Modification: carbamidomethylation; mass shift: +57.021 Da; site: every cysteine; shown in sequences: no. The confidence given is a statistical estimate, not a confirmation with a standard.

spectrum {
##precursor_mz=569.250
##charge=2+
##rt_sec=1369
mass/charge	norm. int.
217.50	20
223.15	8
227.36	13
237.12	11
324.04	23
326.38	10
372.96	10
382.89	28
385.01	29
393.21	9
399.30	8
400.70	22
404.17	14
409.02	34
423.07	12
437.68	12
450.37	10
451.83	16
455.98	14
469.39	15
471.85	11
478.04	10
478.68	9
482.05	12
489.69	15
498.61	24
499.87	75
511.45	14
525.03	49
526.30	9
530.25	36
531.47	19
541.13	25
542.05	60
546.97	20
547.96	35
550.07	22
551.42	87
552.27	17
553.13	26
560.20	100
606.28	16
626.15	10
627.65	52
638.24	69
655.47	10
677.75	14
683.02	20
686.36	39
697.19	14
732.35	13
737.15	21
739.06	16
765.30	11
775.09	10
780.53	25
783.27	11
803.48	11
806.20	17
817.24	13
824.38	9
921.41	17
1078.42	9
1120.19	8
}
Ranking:
1) (-17.03)-QASMVSASDMK (fairly high, 90%)
PTMs: cyclisation to pyroglutamate on the N-terminus
Monoisotopic mass: 1136.4842 Da
Bonds covered: 5 of 10
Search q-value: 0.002
Organism: Trichococcus patagoniensis
Observed mass: 1136.485 Da
Residues whose order the peaks leave open: Q1-A2, S3-M4, A7-S8, D9-K11
Peak assignments:
| m/z | ion |
|---|---|
| 560.20 | p-18(2+) |
| 551.42 | y_5 |
| 499.87 | b_5 |
| 638.24 | y_6 |
| 382.89 | b_4-18 |
| 737.15 | y_7 |
| 552.27 | y_5 13C |
| 482.05 | b_5-18 |
| 372.96 | a_4 |
| 478.04 | y_9(2+) |
| 393.21 | y_3 |

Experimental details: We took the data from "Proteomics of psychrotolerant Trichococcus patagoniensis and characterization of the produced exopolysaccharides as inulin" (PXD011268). organism=Trichococcus patagoniensis. Proteolysis: trypsin. Fragmentation: CID; instrument: LTQ Orbitrap. Fragment tolerance: 0.5 m/z.